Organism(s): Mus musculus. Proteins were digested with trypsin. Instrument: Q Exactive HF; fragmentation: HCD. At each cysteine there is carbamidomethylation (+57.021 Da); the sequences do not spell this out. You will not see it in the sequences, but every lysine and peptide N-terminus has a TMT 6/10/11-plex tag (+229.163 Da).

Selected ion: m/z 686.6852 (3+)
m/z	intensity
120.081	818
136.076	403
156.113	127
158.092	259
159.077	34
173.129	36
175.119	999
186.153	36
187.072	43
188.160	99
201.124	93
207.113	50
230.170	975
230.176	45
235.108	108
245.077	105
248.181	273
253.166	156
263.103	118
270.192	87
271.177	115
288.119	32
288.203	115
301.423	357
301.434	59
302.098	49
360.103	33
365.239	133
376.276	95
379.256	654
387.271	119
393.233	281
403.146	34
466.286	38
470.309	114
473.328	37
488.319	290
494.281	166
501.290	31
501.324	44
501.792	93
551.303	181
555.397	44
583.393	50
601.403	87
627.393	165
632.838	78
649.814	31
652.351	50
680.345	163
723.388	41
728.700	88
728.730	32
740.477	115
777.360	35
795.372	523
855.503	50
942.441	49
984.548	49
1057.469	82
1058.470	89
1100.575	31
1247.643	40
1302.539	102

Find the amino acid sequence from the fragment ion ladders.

The 3+ precursor at m/z 686.6852 corresponds to a neutral mass of 2057.034 Da.

From a start of water plus a proton (19.018), the y ions read from the C-terminal end:
y1 175.119: +156.101 = R
y2 288.203: +113.084 = L/I
y3 387.271: +99.068 = V
y4 488.319: +101.048 = T
Between the last y ion and the whole peptide (MH+): 1569.72 = a gap that this step does not resolve

b ladder as read from the N-terminus, with a proton (1.007) as the base:
b1 393.233: +392.226 = Y with the terminal +229.16
b2 494.281: +101.048 = T
b3 551.303: +57.022 = G
b4 680.345: +129.042 = E
b5 795.372: +115.027 = D
b6 942.441: +147.069 = F
b7 1057.469: +115.028 = D

Across the two ladders, b 1057.469 to the complement of y 488.319: 513.26 = a gap that this step does not resolve

From these steps alone: YTGEDFD[gap 513.26]TVLR. L is written for L/I.

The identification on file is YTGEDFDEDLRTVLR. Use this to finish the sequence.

- EDLR: calculated 513.255, observed 513.26
Calculated mass 2057.027 Da; observed 2057.034 Da.

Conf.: confident
Fragment annotation:
175.119: y1
230.170: tag ion
120.081: immonium F
379.256: y6++
795.372: b5
136.076: immonium Y
488.319: y4
393.233: b1
158.092: y1-NH3
551.303: b3
494.281: b2
627.393: y5-NH3
680.345: b4
365.239: a1
387.271: y3
263.103: int(DF)
740.477: y6-NH3
271.177: y2-NH3
288.203: y2
470.309: y4-H2O
235.108: int(DF-CO)
245.077: int(ED)
201.124: int(TV)
1058.470: b7 iso1
270.192: y2-H2O
1057.469: b7
855.503: y7-NH3
652.351: a4
302.098: int(GED)
942.441: b6
984.548: y8-NH3
187.072: int(GE)
466.286: a2
173.129: int(TV-CO)
777.360: b5-H2O
159.077: int(TG)
403.146: int(TGED)
360.103: int(DED)
288.119: int(TGE)
501.290: y8++